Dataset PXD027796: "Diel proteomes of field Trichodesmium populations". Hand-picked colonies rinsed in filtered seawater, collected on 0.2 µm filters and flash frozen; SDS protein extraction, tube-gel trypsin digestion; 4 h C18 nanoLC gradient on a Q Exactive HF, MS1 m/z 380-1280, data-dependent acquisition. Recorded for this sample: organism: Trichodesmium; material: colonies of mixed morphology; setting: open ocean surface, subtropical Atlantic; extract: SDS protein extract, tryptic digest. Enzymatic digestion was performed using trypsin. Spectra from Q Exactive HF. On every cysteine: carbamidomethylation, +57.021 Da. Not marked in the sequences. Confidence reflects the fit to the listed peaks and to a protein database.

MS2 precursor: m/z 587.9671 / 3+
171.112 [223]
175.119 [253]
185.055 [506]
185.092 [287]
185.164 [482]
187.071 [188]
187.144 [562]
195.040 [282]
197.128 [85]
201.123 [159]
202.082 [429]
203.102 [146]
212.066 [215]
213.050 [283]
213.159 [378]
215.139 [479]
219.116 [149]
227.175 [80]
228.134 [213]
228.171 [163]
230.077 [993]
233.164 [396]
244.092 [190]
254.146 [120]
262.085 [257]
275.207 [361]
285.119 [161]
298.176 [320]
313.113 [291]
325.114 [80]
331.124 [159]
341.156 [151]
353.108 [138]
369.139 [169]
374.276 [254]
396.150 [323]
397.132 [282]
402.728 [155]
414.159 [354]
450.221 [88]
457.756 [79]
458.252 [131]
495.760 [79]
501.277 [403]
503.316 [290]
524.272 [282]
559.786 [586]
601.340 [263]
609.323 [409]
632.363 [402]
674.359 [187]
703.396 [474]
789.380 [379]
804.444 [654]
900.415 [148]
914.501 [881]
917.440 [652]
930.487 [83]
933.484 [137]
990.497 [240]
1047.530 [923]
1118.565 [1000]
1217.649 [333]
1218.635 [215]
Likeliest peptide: no reliable match
Neutral mass: 1760.879 Da